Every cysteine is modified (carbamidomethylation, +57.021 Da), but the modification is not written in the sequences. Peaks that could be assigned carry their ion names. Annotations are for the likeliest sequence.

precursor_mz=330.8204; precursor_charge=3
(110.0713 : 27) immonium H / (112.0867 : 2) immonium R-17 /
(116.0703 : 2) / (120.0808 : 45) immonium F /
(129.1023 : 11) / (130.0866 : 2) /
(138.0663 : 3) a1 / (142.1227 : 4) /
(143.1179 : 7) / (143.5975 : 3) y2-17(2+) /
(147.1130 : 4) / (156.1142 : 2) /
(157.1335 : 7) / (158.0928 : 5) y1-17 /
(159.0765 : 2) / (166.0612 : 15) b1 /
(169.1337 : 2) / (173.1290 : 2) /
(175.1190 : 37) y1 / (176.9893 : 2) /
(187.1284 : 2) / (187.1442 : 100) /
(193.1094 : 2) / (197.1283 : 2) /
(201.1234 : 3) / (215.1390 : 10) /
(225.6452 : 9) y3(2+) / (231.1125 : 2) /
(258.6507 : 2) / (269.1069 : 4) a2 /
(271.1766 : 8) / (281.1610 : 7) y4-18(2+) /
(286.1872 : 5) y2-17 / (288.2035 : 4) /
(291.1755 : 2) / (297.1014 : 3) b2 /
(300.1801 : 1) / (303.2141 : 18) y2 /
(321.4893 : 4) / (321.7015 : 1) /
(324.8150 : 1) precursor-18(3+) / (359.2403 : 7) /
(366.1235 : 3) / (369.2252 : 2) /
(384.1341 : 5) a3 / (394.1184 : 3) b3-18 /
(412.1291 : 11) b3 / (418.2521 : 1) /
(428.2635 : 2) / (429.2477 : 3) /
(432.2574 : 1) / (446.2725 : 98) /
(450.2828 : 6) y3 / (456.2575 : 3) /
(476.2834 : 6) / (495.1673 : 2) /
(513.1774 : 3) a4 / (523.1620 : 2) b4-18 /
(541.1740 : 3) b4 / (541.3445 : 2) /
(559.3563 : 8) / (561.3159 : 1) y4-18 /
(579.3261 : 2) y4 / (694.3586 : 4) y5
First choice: (fo)-HMDEFKR
Estimated confidence: 90%
PTMs: formylation on the N-terminus; Elemental formula: C42H63N13O13S; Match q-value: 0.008; Order taken from the database: none

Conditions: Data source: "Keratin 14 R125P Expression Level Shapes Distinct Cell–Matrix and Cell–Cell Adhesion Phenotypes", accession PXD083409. The sample comes from Homo sapiens. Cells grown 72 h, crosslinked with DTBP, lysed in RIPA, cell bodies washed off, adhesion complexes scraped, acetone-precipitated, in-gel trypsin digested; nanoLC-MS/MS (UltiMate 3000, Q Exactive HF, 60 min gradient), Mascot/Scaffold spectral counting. Protein digestion was performed with trypsin. What were the spectra measured on? Q Exactive HF.